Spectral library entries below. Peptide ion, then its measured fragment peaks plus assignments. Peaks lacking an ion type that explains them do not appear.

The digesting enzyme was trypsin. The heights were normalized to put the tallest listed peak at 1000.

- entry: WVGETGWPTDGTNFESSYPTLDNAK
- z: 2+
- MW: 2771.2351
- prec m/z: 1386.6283
mass;rel_int;Ion
129.102;268;y1-H2O
147.113;42;y1
159.091;168;immonium W
218.150;32;y2
244.107;32;GW internal
258.161;140;a2
286.155;86;b2
288.117;44;GET internal
332.197;116;y3
343.174;40;b3
345.154;101;TGW internal
430.188;64;y4-NH3
444.221;57;a4
447.221;172;y4
472.218;68;b4
560.306;90;y5
602.297;98;a6
612.285;127;b6-H2O
630.293;185;b6
661.355;48;y6
741.382;107;y7-NH3
758.405;1000;y7
788.369;223;a7
798.354;116;b7-H2O
816.365;189;b7
921.468;216;y8
1008.500;152;y9
1095.531;274;y10
1224.574;142;y11
1371.650;88;y12
1485.681;74;y13
1625.732;48;y15-H2O
1643.751;123;y15
1938.896;75;y18-H2O
1956.883;501;y18
Match confidence: 99%

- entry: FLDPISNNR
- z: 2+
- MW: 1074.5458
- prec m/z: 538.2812
mass;rel_int;Ion
120.081;576;immonium F
201.122;29;IS internal
211.145;27;PI internal
233.165;360;a2
261.158;114;b2
289.163;12;y2
376.188;62;b3
403.206;18;y3
473.215;20;y4-NH3
490.237;198;y4
603.320;99;y5
683.349;54;y6-NH3
700.374;1000;y6
815.402;347;y7
928.489;41;y8
Match confidence: 99%

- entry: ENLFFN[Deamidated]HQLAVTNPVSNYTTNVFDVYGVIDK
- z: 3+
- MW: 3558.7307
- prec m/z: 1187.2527
mass;rel_int;Ion
120.081;152;immonium F
129.102;332;y1-H2O
147.112;146;y1
169.133;241;PV-CO internal
197.129;120;PV internal
216.098;119;a2
262.139;274;y2
284.161;110;PVS internal
311.172;132;NPV internal
357.177;193;b3
375.225;367;y3
531.315;439;y5
561.266;171;PVSNY internal
694.376;499;y6
765.377;148;b13(2+)
793.446;311;y7
903.398;194;b7
908.468;378;y8
958.466;114;y17-H2O(2+)
1007.492;193;y18-NH3(2+)
1031.453;186;b8
1055.542;1000;y9
1126.547;165;b9-H2O
1144.550;215;b9
1154.602;315;y10
1197.558;205;b10-H2O
1215.575;361;b10
1268.645;372;y11
1296.649;190;b11-H2O
1314.655;435;b11
1369.682;573;y12
1397.703;177;y25(2+)
1415.705;169;b12
1470.747;605;y13
1511.726;154;b13-H2O
1529.747;508;b13
1626.800;130;b14
1633.827;180;y14
1747.857;124;y15
1834.900;185;y16
2071.959;200;b18-H2O
Match confidence: 85%
Other contenders: EN[Deamidated]LFFNHQLAVTNPVSNYTTNVFDVYGVIDK (prob. 5%)